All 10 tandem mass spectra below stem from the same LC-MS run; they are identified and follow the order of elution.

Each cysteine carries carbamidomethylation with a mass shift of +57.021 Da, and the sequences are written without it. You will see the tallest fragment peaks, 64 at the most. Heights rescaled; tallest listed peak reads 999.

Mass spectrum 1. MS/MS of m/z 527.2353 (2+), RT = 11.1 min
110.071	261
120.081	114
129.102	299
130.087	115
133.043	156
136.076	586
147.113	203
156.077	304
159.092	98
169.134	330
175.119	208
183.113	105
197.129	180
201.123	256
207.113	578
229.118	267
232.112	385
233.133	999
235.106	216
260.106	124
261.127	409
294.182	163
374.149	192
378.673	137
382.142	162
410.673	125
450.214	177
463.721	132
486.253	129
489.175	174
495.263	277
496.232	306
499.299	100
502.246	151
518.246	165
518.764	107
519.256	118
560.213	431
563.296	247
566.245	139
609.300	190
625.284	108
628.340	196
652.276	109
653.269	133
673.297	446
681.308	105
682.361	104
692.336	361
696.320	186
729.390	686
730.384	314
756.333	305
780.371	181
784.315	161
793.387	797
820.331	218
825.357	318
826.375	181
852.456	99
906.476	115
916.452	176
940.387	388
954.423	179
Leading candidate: LDEAESDFK, 0.90
Modified residues: none | Monoisotopic mass: 1052.4662 Da | Order taken from the database: E5-D7
Annotation:
110.071	261	n/a
120.081	114	imm. F
129.102	299	y1-H2O+
130.087	115	y1-NH3+
133.043	156	n/a
136.076	586	n/a
147.113	203	y1+
156.077	304	n/a
159.092	98	n/a
169.134	330	n/a
175.119	208	n/a
183.113	105	n/a
197.129	180	n/a
201.123	256	a2+
207.113	578	n/a
229.118	267	b2+
232.112	385	n/a
233.133	999	n/a
235.106	216	n/a
260.106	124	n/a
261.127	409	n/a
294.182	163	y2+
374.149	192	n/a
378.673	137	n/a
382.142	162	n/a
410.673	125	n/a
450.214	177	n/a
463.721	132	n/a
486.253	129	n/a
489.175	174	n/a
495.263	277	n/a
496.232	306	n/a
499.299	100	n/a
502.246	151	n/a
518.246	165	n/a
518.764	107	n/a
519.256	118	n/a
560.213	431	n/a
563.296	247	n/a
566.245	139	n/a
609.300	190	n/a
625.284	108	y5+
628.340	196	n/a
652.276	109	n/a
653.269	133	n/a
673.297	446	n/a
681.308	105	n/a
682.361	104	n/a
692.336	361	n/a
696.320	186	y6+
729.390	686	n/a
730.384	314	n/a
756.333	305	n/a
780.371	181	n/a
784.315	161	n/a
793.387	797	n/a
820.331	218	n/a
825.357	318	y7+
826.375	181	n/a
852.456	99	n/a
906.476	115	n/a
916.452	176	n/a
940.387	388	y8+
954.423	179	n/a

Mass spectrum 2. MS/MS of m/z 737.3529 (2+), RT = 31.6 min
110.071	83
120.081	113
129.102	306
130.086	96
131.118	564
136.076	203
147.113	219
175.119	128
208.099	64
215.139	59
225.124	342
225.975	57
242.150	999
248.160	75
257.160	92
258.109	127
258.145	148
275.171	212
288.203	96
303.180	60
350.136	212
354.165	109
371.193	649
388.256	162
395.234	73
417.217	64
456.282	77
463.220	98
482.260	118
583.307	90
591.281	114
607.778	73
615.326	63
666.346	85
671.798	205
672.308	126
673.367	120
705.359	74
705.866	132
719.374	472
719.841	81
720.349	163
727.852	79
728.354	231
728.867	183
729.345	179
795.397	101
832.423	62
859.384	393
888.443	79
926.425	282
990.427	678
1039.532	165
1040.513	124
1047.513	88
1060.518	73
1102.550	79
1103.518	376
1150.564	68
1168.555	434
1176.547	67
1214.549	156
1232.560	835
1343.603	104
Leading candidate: LQEIMEM[Oxidation]TSTFK, 0.98
Modified residues: oxidation on M7 | Monoisotopic mass: 1472.6891 Da | Order taken from the database: L1-Q2, E6-M7, T10-F11
Annotation:
110.071	83	n/a
120.081	113	imm. F
129.102	306	y1-H2O+
130.086	96	y1-NH3+
131.118	564	n/a
136.076	203	n/a
147.113	219	y1+
175.119	128	n/a
208.099	64	n/a
215.139	59	n/a
225.124	342	b2-NH3+
225.975	57	n/a
242.150	999	b2+
248.160	75	n/a
257.160	92	n/a
258.109	127	int QE
258.145	148	n/a
275.171	212	n/a
288.203	96	n/a
303.180	60	n/a
350.136	212	n/a
354.165	109	b3-NH3+
371.193	649	b3+
388.256	162	n/a
395.234	73	y3+
417.217	64	n/a
456.282	77	n/a
463.220	98	n/a
482.260	118	y4+
583.307	90	y5+
591.281	114	n/a
607.778	73	y10-H2O++
615.326	63	b5+
666.346	85	y6-CH4SO+
671.798	205	y11-H2O++
672.308	126	n/a
673.367	120	n/a
705.359	74	n/a
705.866	132	n/a
719.374	472	n/a
719.841	81	n/a
720.349	163	n/a
727.852	79	n/a
728.354	231	parent-H2O++
728.867	183	n/a
729.345	179	n/a
795.397	101	n/a
832.423	62	n/a
859.384	393	y7+
888.443	79	n/a
926.425	282	y8-CH4SO+
990.427	678	y8+
1039.532	165	n/a
1040.513	124	n/a
1047.513	88	n/a
1060.518	73	n/a
1102.550	79	n/a
1103.518	376	y9+
1150.564	68	n/a
1168.555	434	y10-CH4SO+
1176.547	67	n/a
1214.549	156	y10-H2O+
1232.560	835	y10+
1343.603	104	y11-NH3+

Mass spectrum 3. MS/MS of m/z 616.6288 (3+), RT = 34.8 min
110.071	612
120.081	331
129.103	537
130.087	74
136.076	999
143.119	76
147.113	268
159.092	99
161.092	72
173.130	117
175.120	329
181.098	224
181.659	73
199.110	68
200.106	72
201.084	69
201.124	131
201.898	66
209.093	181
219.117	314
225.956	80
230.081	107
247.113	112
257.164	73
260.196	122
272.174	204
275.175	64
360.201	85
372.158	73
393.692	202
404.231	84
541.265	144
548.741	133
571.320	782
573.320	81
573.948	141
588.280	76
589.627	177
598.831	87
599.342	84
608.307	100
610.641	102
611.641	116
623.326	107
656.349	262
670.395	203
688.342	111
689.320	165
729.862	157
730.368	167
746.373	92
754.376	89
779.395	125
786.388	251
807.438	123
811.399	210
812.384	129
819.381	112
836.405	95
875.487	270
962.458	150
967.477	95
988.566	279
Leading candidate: EPYM[Oxidation]DEIFHVPQAQK, 0.99
Modified residues: oxidation on M4 | Monoisotopic mass: 1846.8560 Da | Order taken from the database: E1-P2, E6-F8, P11-A13
Annotation:
110.071	612	imm. H
120.081	331	imm. F
129.103	537	y1-H2O+
130.087	74	y1-NH3+
136.076	999	imm. Y
143.119	76	n/a
147.113	268	y1+
159.092	99	n/a
161.092	72	n/a
173.130	117	n/a
175.120	329	n/a
181.098	224	n/a
181.659	73	n/a
199.110	68	a2+
200.106	72	int QA
201.084	69	n/a
201.124	131	n/a
201.898	66	n/a
209.093	181	b2-H2O+
219.117	314	n/a
225.956	80	n/a
230.081	107	n/a
247.113	112	n/a
257.164	73	y2-H2O+
260.196	122	n/a
272.174	204	n/a
275.175	64	y2+
360.201	85	n/a
372.158	73	b3-H2O+
393.692	202	n/a
404.231	84	y7++
541.265	144	y13+++
548.741	133	n/a
571.320	782	y5+
573.320	81	n/a
573.948	141	n/a
588.280	76	n/a
589.627	177	n/a
598.831	87	y10++
599.342	84	n/a
608.307	100	n/a
610.641	102	n/a
611.641	116	n/a
623.326	107	n/a
656.349	262	y11++
670.395	203	y6+
688.342	111	n/a
689.320	165	n/a
729.862	157	y12++
730.368	167	y12++ isotope
746.373	92	n/a
754.376	89	n/a
779.395	125	y13-CH4SO++
786.388	251	n/a
807.438	123	y7+
811.399	210	y13++
812.384	129	n/a
819.381	112	n/a
836.405	95	n/a
875.487	270	n/a
962.458	150	n/a
967.477	95	n/a
988.566	279	n/a

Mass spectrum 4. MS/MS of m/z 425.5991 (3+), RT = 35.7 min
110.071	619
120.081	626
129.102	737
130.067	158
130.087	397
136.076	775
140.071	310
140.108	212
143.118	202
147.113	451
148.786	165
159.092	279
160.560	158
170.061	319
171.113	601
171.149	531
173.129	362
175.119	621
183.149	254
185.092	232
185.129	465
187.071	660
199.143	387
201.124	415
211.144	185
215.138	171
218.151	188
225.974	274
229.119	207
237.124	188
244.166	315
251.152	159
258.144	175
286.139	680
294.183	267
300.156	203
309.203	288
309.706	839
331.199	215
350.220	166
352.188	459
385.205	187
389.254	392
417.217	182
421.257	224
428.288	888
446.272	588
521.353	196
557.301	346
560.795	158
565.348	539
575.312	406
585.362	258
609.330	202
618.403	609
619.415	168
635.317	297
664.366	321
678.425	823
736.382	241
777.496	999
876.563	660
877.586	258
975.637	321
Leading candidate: IGEVVVIHPLAK, 0.99
Modified residues: none | Monoisotopic mass: 1273.7758 Da | Order taken from the database: I1-G2, P9-L10
Annotation:
110.071	619	imm. H
120.081	626	n/a
129.102	737	y1-H2O+
130.067	158	n/a
130.087	397	y1-NH3+
136.076	775	n/a
140.071	310	n/a
140.108	212	n/a
143.118	202	a2+
147.113	451	y1+
148.786	165	n/a
159.092	279	n/a
160.560	158	n/a
170.061	319	n/a
171.113	601	b2+
171.149	531	n/a
173.129	362	n/a
175.119	621	n/a
183.149	254	n/a
185.092	232	n/a
185.129	465	n/a
187.071	660	n/a
199.143	387	n/a
201.124	415	y2-NH3+
211.144	185	n/a
215.138	171	n/a
218.151	188	y2+
225.974	274	n/a
229.119	207	n/a
237.124	188	n/a
244.166	315	n/a
251.152	159	n/a
258.144	175	n/a
286.139	680	int GEV
294.183	267	n/a
300.156	203	b3+
309.203	288	n/a
309.706	839	n/a
331.199	215	n/a
350.220	166	int VIH
352.188	459	n/a
385.205	187	n/a
389.254	392	y7++
417.217	182	n/a
421.257	224	n/a
428.288	888	y4+
446.272	588	n/a
521.353	196	n/a
557.301	346	n/a
560.795	158	n/a
565.348	539	y5+
575.312	406	n/a
585.362	258	n/a
609.330	202	n/a
618.403	609	n/a
619.415	168	n/a
635.317	297	n/a
664.366	321	n/a
678.425	823	y6+
736.382	241	n/a
777.496	999	y7+
876.563	660	y8+
877.586	258	n/a
975.637	321	y9+

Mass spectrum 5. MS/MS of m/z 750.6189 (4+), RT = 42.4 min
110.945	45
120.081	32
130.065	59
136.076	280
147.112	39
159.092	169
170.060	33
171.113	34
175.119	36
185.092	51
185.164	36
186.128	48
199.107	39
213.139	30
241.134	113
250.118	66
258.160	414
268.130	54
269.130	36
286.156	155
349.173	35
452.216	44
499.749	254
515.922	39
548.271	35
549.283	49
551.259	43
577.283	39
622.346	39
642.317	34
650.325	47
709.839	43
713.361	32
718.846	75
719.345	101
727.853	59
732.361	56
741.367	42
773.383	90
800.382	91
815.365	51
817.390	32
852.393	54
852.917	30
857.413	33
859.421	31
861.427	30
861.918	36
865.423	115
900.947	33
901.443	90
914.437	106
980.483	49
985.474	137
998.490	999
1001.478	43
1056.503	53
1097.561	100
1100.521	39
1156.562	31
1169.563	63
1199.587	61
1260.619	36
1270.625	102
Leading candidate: WVTSGEGHFVVAPSPTSYVPTSGHAVSDK, 0.90
Modified residues: none | Monoisotopic mass: 2998.4461 Da | Order taken from the database: W1-V2, T3-V10, P13-S14, P15-S17, G23-V26, S27-D28
Annotation:
110.945	45	n/a
120.081	32	imm. F
130.065	59	n/a
136.076	280	imm. Y
147.112	39	y1+
159.092	169	imm. W
170.060	33	n/a
171.113	34	int VA
175.119	36	n/a
185.092	51	int PS
185.164	36	n/a
186.128	48	n/a
199.107	39	int PT
213.139	30	n/a
241.134	113	n/a
250.118	66	n/a
258.160	414	a2+
268.130	54	n/a
269.130	36	n/a
286.156	155	b2+
349.173	35	y3+
452.216	44	n/a
499.749	254	y10++
515.922	39	y15+++
548.271	35	int PTSYV
549.283	49	y11++
551.259	43	int PTSGHA
577.283	39	y17+++
622.346	39	n/a
642.317	34	n/a
650.325	47	n/a
709.839	43	n/a
713.361	32	y7+
718.846	75	b14-H2O++
719.345	101	b14-H2O++ isotope
727.853	59	b14++
732.361	56	n/a
741.367	42	n/a
773.383	90	y15++
800.382	91	y8+
815.365	51	n/a
817.390	32	n/a
852.393	54	n/a
852.917	30	n/a
857.413	33	n/a
859.421	31	n/a
861.427	30	b17-H2O++
861.918	36	n/a
865.423	115	y17++
900.947	33	y18++
901.443	90	y9+
914.437	106	n/a
980.483	49	y10-H2O+
985.474	137	n/a
998.490	999	y10+
1001.478	43	b19++
1056.503	53	n/a
1097.561	100	y11+
1100.521	39	b10+
1156.562	31	n/a
1169.563	63	n/a
1199.587	61	b11+
1260.619	36	y12+
1270.625	102	b12+

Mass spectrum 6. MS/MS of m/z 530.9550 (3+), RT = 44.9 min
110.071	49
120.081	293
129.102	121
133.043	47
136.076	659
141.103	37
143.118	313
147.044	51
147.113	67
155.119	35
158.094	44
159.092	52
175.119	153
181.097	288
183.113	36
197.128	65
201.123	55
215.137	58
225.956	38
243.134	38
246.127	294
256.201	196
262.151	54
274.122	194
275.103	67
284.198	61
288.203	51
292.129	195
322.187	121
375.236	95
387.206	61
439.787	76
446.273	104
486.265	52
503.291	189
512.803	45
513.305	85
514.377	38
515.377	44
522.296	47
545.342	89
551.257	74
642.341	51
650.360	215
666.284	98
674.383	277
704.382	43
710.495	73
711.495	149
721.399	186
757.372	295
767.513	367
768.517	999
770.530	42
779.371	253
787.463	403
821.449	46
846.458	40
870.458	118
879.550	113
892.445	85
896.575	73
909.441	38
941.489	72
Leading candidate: KLEAAEDIAFQLSR, 0.99
Modified residues: none | Monoisotopic mass: 1589.8413 Da | Order taken from the database: K1-A5
Annotation:
110.071	49	n/a
120.081	293	imm. F
129.102	121	n/a
133.043	47	n/a
136.076	659	n/a
141.103	37	n/a
143.118	313	n/a
147.044	51	n/a
147.113	67	n/a
155.119	35	n/a
158.094	44	y1-NH3+
159.092	52	n/a
175.119	153	y1+
181.097	288	n/a
183.113	36	n/a
197.128	65	n/a
201.123	55	n/a
215.137	58	n/a
225.956	38	n/a
243.134	38	n/a
246.127	294	n/a
256.201	196	n/a
262.151	54	y2+
274.122	194	n/a
275.103	67	n/a
284.198	61	n/a
288.203	51	n/a
292.129	195	n/a
322.187	121	n/a
375.236	95	y3+
387.206	61	n/a
439.787	76	n/a
446.273	104	n/a
486.265	52	y4-NH3+
503.291	189	y4+
512.803	45	n/a
513.305	85	b5+
514.377	38	n/a
515.377	44	n/a
522.296	47	n/a
545.342	89	n/a
551.257	74	n/a
642.341	51	b6+
650.360	215	y5+
666.284	98	n/a
674.383	277	n/a
704.382	43	y6-NH3+
710.495	73	n/a
711.495	149	n/a
721.399	186	y6+
757.372	295	b7+
767.513	367	n/a
768.517	999	n/a
770.530	42	n/a
779.371	253	n/a
787.463	403	n/a
821.449	46	n/a
846.458	40	n/a
870.458	118	b8+
879.550	113	n/a
892.445	85	n/a
896.575	73	n/a
909.441	38	n/a
941.489	72	b9+
Likely also present: CLIEVLASR/2 at m/z 530.79, with 274.122 [b2+], 387.206 [b3+], 446.273 [y4+], 545.342 [y5+], 674.383 [y6+], 787.463 [y7+]

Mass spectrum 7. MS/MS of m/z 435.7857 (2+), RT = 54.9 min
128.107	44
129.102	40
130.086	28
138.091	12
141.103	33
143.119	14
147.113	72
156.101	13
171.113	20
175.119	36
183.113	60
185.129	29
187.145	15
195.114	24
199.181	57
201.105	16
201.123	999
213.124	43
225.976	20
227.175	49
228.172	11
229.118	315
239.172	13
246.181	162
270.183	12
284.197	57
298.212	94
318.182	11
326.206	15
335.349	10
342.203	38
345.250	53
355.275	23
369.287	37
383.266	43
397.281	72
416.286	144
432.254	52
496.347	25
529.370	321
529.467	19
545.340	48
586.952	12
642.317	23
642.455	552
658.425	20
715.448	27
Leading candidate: DLLLAVVK, 0.99
Modified residues: none | Monoisotopic mass: 869.5586 Da | Order taken from the database: D1-L2
Annotation:
128.107	44	n/a
129.102	40	y1-H2O+
130.086	28	y1-NH3+
138.091	12	n/a
141.103	33	n/a
143.119	14	int AV-CO
147.113	72	y1+
156.101	13	n/a
171.113	20	int AV
175.119	36	n/a
183.113	60	n/a
185.129	29	int LA
187.145	15	n/a
195.114	24	n/a
199.181	57	int LL-CO
201.105	16	n/a
201.123	999	a2+
213.124	43	n/a
225.976	20	n/a
227.175	49	int LL
228.172	11	y2-H2O+
229.118	315	b2+
239.172	13	n/a
246.181	162	y2+
270.183	12	int AVV
284.197	57	int LAV
298.212	94	int LLA
318.182	11	n/a
326.206	15	n/a
335.349	10	n/a
342.203	38	b3+
345.250	53	y3+
355.275	23	n/a
369.287	37	n/a
383.266	43	int LAVV
397.281	72	int LLAV
416.286	144	y4+
432.254	52	n/a
496.347	25	n/a
529.370	321	y5+
529.467	19	n/a
545.340	48	n/a
586.952	12	n/a
642.317	23	n/a
642.455	552	y6+
658.425	20	n/a
715.448	27	n/a

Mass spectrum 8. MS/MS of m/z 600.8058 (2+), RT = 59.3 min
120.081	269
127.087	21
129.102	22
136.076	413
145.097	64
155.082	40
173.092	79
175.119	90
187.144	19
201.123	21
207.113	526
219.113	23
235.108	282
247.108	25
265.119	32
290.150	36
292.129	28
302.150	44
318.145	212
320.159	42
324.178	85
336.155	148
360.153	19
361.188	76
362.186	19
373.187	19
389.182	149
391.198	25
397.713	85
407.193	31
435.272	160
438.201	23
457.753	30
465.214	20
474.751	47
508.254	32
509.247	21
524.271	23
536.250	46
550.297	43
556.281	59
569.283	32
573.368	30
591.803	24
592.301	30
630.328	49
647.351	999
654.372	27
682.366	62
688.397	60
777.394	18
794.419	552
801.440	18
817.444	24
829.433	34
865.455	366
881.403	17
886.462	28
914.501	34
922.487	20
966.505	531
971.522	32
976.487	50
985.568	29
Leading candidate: AYTAFPDFLR, 0.99
Modified residues: none | Monoisotopic mass: 1199.5975 Da | Order taken from the database: A1-Y2, F8-L9
Annotation:
120.081	269	imm. F
127.087	21	n/a
129.102	22	n/a
136.076	413	imm. Y
145.097	64	int TA-CO
155.082	40	int TA-H2O
173.092	79	int TA
175.119	90	y1+
187.144	19	n/a
201.123	21	n/a
207.113	526	a2+
219.113	23	int AF
235.108	282	b2+
247.108	25	int YT-H2O
265.119	32	int YT
290.150	36	n/a
292.129	28	n/a
302.150	44	int TAF-H2O
318.145	212	b3-H2O+
320.159	42	int TAF
324.178	85	y5++
336.155	148	b3+
360.153	19	int FPD
361.188	76	n/a
362.186	19	n/a
373.187	19	n/a
389.182	149	b4-H2O+
391.198	25	n/a
397.713	85	y6++
407.193	31	b4+
435.272	160	y3+
438.201	23	n/a
457.753	30	n/a
465.214	20	n/a
474.751	47	y8-H2O++
508.254	32	n/a
509.247	21	n/a
524.271	23	n/a
536.250	46	b5-H2O+
550.297	43	y4+
556.281	59	y9-H2O++
569.283	32	n/a
573.368	30	n/a
591.803	24	parent-H2O++
592.301	30	parent-H2O++ isotope
630.328	49	y5-NH3+
647.351	999	y5+
654.372	27	n/a
682.366	62	n/a
688.397	60	n/a
777.394	18	y6-NH3+
794.419	552	y6+
801.440	18	n/a
817.444	24	n/a
829.433	34	n/a
865.455	366	y7+
881.403	17	n/a
886.462	28	n/a
914.501	34	n/a
922.487	20	n/a
966.505	531	y8+
971.522	32	n/a
976.487	50	n/a
985.568	29	n/a

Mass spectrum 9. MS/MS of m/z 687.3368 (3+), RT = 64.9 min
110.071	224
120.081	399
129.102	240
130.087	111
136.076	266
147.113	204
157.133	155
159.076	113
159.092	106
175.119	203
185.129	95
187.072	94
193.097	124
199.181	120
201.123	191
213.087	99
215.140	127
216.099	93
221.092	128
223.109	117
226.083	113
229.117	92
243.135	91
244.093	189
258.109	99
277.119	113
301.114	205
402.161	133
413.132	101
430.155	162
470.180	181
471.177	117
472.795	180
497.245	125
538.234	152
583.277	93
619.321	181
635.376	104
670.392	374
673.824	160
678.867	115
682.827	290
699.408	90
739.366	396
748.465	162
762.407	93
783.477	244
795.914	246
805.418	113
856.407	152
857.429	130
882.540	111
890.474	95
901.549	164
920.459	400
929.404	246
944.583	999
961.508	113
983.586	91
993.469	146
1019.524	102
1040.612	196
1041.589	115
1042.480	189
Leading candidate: [Gln->pyro-Glu]-QTEQLIEEIHGLTDDAHK, 0.90
Modified residues: cyclisation to pyroglutamate on the N-terminus | Monoisotopic mass: 2058.9858 Da | Order taken from the database: Q1-T2, E3-Q4, E7-I9, G11-H17
Annotation:
110.071	224	imm. H
120.081	399	n/a
129.102	240	y1-H2O+
130.087	111	y1-NH3+
136.076	266	n/a
147.113	204	y1+
157.133	155	n/a
159.076	113	n/a
159.092	106	n/a
175.119	203	n/a
185.129	95	n/a
187.072	94	n/a
193.097	124	n/a
199.181	120	n/a
201.123	191	n/a
213.087	99	b2+
215.140	127	n/a
216.099	93	n/a
221.092	128	n/a
223.109	117	n/a
226.083	113	n/a
229.117	92	n/a
243.135	91	n/a
244.093	189	n/a
258.109	99	n/a
277.119	113	n/a
301.114	205	n/a
402.161	133	n/a
413.132	101	n/a
430.155	162	n/a
470.180	181	b4+
471.177	117	n/a
472.795	180	n/a
497.245	125	y9++
538.234	152	n/a
583.277	93	b5+
619.321	181	n/a
635.376	104	n/a
670.392	374	n/a
673.824	160	y12-H2O++
678.867	115	n/a
682.827	290	y12++
699.408	90	n/a
739.366	396	y13++
748.465	162	n/a
762.407	93	n/a
783.477	244	n/a
795.914	246	y14++
805.418	113	n/a
856.407	152	y8+
857.429	130	n/a
882.540	111	n/a
890.474	95	n/a
901.549	164	n/a
920.459	400	n/a
929.404	246	n/a
944.583	999	n/a
961.508	113	n/a
983.586	91	n/a
993.469	146	y9+
1019.524	102	n/a
1040.612	196	n/a
1041.589	115	n/a
1042.480	189	n/a
Likely also present: ADNEPVIELFVK/2 at m/z 687.37, with 187.072 [b2+], 301.114 [b3+], 430.155 [b4+], 635.376 [y5+], 748.465 [y6+], 944.583 [y8+]

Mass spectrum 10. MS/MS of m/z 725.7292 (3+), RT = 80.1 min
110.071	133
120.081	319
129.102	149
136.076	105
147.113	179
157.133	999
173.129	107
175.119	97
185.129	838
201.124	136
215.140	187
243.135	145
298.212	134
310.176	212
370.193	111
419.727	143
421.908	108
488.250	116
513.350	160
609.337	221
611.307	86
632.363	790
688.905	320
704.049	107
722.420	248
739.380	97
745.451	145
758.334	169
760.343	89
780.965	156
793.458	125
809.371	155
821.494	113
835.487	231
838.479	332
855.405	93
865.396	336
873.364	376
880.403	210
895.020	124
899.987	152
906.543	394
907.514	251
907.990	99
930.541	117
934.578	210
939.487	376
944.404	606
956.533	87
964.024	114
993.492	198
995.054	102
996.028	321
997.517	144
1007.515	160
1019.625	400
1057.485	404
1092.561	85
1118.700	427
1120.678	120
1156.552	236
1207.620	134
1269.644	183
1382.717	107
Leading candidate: ALLSAVTHLLVLADM[Oxidation]SDVYK, 0.99
Modified residues: oxidation on M15 | Monoisotopic mass: 2174.1657 Da | Order taken from the database: A1-L2, S4-H8, S16-V18
Annotation:
110.071	133	imm. H
120.081	319	n/a
129.102	149	y1-H2O+
136.076	105	imm. Y
147.113	179	y1+
157.133	999	a2+
173.129	107	int LS-CO
175.119	97	n/a
185.129	838	b2+
201.124	136	int LS
215.140	187	n/a
243.135	145	n/a
298.212	134	b3+
310.176	212	y2+
370.193	111	n/a
419.727	143	n/a
421.908	108	n/a
488.250	116	n/a
513.350	160	n/a
609.337	221	n/a
611.307	86	y5+
632.363	790	n/a
688.905	320	n/a
704.049	107	n/a
722.420	248	n/a
739.380	97	n/a
745.451	145	n/a
758.334	169	y6+
760.343	89	n/a
780.965	156	n/a
793.458	125	b8+
809.371	155	y7-CH4SO+
821.494	113	n/a
835.487	231	n/a
838.479	332	n/a
855.405	93	n/a
865.396	336	n/a
873.364	376	y7+
880.403	210	y8-CH4SO+
895.020	124	n/a
899.987	152	n/a
906.543	394	b9+
907.514	251	n/a
907.990	99	n/a
930.541	117	n/a
934.578	210	n/a
939.487	376	y17++
944.404	606	y8+
956.533	87	n/a
964.024	114	y18-CH4SO++
993.492	198	y9-CH4SO+
995.054	102	n/a
996.028	321	y18++
997.517	144	n/a
1007.515	160	n/a
1019.625	400	b10+
1057.485	404	y9+
1092.561	85	y10-CH4SO+
1118.700	427	b11+
1120.678	120	n/a
1156.552	236	y10+
1207.620	134	n/a
1269.644	183	y11+
1382.717	107	y12+

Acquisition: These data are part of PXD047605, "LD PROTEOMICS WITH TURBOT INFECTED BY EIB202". Organism of origin: Scophthalmus maximus. The sample: material: liver lipid droplets; time: 48 hours post-injection; treatment: PBS injection (control). Digestion enzyme: trypsin. Mass spectrometer Q Exactive HF, fragmentation HCD.